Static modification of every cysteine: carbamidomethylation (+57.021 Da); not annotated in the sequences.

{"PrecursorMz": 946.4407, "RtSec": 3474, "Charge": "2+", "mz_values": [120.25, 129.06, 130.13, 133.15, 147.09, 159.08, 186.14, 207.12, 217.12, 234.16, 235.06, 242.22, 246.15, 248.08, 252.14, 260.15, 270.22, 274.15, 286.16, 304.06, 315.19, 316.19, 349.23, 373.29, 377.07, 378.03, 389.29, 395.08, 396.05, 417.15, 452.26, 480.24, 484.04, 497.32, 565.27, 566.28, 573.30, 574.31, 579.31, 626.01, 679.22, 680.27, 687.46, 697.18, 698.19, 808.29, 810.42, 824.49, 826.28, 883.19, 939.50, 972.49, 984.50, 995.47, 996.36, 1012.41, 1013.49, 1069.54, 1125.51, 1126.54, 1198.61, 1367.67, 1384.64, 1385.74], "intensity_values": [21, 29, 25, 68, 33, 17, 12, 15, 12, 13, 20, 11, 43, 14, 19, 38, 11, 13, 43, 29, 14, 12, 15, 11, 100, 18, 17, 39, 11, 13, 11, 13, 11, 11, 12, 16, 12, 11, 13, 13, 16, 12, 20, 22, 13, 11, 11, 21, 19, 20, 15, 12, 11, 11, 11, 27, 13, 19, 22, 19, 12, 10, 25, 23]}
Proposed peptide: FSCIWEMNHNAEILK [very high]
Modified residues: only the fixed ones
Elemental formula: C84H126N22O24S2
Precursor error: -4.7 ppm
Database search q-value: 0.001
Protein match: Exosome complex exonuclease RRP44 (DIS3, Q9Y2L1)
Species: Homo sapiens
Precursor neutral mass: 1890.867 Da
Specificity: one end was not made by the enzyme
Fragment annotation: 129.06 y1-H2O | 147.09 y1 | 159.08 immonium W | 207.12 a2 | 217.12 b2-H2O | 235.06 b2 | 242.22 y2-H2O | 260.15 y2 | 373.29 y3 | 377.07 b3-H2O | 378.03 b3-H2O 13C | 395.08 b3 | 396.05 b3 13C | 480.24 a4 | 573.30 y5 | 687.46 y6 | 824.49 y7 | 1069.54 y9 | 1198.61 y10 | 1384.64 y11 | 1385.74 y11 13C

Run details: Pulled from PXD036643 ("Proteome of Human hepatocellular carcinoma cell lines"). Sample origin: Homo sapiens. Experimental condition: run type: fraction series; strain: HCCLM3; material: cultured cells; health: hepatocellular carcinoma; medium: DMEM with 10% fetal bovine serum; extract: whole-cell lysate tryptic peptides, high-pH reversed-phase fractionated; fraction: 6. The proteins underwent trypsin digestion. Instrument used: Q Exactive HF. Fragmentation used: HCD. Expect fragment mass errors of up to 0.5 m/z.